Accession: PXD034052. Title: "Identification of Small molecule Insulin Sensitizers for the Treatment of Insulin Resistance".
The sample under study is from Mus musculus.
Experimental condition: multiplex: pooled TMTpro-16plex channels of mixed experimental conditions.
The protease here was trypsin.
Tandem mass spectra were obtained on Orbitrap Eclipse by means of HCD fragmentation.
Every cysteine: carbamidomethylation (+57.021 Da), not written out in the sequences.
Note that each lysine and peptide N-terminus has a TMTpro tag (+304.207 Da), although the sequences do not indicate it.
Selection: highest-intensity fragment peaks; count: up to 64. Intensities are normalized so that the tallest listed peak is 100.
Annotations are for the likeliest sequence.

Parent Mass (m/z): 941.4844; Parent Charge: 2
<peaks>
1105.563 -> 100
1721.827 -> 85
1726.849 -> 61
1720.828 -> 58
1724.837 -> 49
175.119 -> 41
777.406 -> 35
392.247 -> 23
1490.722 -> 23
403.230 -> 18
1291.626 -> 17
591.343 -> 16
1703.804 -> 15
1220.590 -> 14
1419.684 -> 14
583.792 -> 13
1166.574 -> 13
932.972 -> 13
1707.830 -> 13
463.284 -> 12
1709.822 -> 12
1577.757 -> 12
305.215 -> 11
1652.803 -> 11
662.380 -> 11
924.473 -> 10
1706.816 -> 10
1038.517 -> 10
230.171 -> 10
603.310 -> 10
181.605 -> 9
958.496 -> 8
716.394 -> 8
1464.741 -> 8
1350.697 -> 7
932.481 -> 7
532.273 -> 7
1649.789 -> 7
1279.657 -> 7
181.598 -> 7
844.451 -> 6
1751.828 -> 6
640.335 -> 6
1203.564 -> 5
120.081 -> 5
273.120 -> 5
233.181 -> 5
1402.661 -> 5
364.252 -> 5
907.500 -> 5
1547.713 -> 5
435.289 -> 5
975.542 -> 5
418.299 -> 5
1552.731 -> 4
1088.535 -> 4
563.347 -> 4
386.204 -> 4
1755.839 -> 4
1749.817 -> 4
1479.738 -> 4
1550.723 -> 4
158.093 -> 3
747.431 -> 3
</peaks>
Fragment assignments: 175.119 y1 | 403.230 y3 | 532.273 y4 | 603.310 y5 | 716.394 y6 | 844.451 y7 | 958.496 y8 | 1105.563 y9 | 1220.590 y10 | 1291.626 y11 | 1419.684 y12 | 1490.722 y13 | 392.247 b1 | 463.284 b2 | 591.343 b3 | 662.380 b4 | 777.406 b5 | 924.473 b6 | 1038.517 b7 | 1166.574 b8 | 1279.657 b9 | 1350.697 b10 | 1479.738 b11 | 158.093 y1-NH3 | 273.120 y2-NH3 | 386.204 y3-NH3 | 1088.535 y9-NH3 | 1203.564 y10-NH3 | 1402.661 y12-NH3 | 364.252 a1 | 435.289 a2 | 563.347 a3 | 932.481 p-H2O++ | 932.972 p-NH3++ | 120.081 immonium F | 305.215 intact tag
Proposed sequence: SAQADFNQLAELDR - 0.99
Theoretical neutral mass: 1880.9553 Da | Mass error: -0.6 ppm | Explained intensity: 53% | Backbone bonds with an ion: 12 of 13 | From protein: Spectrin alpha chain, non-erythrocytic 1 (Sptan1, P16546) | Protein positions: 2142-2155 | Order not fixed by the main ion series: L12-D13